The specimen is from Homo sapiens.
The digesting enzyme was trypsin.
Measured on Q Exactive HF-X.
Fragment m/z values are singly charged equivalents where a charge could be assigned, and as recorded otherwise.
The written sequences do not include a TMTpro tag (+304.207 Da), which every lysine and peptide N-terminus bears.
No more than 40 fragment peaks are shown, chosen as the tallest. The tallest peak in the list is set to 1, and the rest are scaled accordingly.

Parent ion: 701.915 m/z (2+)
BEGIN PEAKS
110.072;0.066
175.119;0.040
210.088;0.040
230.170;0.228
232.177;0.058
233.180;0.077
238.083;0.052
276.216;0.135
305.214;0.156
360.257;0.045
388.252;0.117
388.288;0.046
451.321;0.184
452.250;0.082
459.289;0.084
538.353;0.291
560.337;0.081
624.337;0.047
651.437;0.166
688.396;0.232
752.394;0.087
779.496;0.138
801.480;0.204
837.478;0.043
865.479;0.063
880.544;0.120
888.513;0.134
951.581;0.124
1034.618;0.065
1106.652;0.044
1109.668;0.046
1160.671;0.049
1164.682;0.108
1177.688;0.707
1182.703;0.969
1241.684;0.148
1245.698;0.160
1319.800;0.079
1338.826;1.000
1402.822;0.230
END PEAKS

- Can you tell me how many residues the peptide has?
  Peptide length = 7 residues.

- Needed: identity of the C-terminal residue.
  Lysine (K).

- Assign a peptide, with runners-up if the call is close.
  M[+15.9949]ATQISK (firm)

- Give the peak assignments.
  intact tag: 305.21
y1+: 451.32
b1+: 452.25
b2-CH4SO+: 459.29
y2+: 538.35
b3-CH4SO+: 560.34
b3+: 624.34
y3+: 651.44
b4-CH4SO+: 688.40
b4+: 752.39
y4+: 779.50
b5-CH4SO+: 801.48
b5+: 865.48
y5+: 880.54
b6-CH4SO+: 888.51
y6+: 951.58
prec+: 1402.82

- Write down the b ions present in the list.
  b1, b3, b4 and b5.

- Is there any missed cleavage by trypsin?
  None.

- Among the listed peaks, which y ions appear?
  y1, y2, y3, y4, y5 and y6.